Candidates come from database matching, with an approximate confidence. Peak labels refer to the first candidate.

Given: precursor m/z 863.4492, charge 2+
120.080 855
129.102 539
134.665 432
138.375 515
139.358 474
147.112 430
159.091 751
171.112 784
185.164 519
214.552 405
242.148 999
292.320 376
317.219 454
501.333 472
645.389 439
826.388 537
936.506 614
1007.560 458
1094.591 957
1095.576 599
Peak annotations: y1 +K at 147.112, y3 +AV at 317.219, y5 +AL at 501.333, y7 +GS at 645.389, y10 +GYA at 936.506, y11 +A at 1007.560, y12 +S at 1094.591, b2 +VA at 171.112, b3 +A at 242.148, y1-H2O at 129.102, imm. F at 120.080, imm. W at 159.091
Matches:
#1 VAAFGWSAGYAGSALAVK - 99%
Mods: none | Chemical formula: C81H120N20O22 | Precursor mass error: -2.8 ppm | Bond coverage: 9 of 17 | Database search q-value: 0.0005 | Protein: Saccharopine dehydrogenase [NAD(+), L-lysine-forming] (ASPBRDRAFT_51745, A0A1L9UWK4) | Location: 132-149 | Taxon: Aspergillus brasiliensis | Measured neutral mass: 1724.884 Da | Order not shown by the fragments: V1-A2, F4-W6, G9-A11, G12-S13, A14-L15, A16-V17

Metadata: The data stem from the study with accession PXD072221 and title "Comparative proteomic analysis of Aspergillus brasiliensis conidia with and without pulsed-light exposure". The analysed material came from Aspergillus brasiliensis CBS 101740. Recorded for this sample: strain: CBS 101740; material: conidia; treatment: untreated control; dose: 0 J/cm2. The protein sample was treated with trypsin for digestion. Data acquired on Q Exactive HF.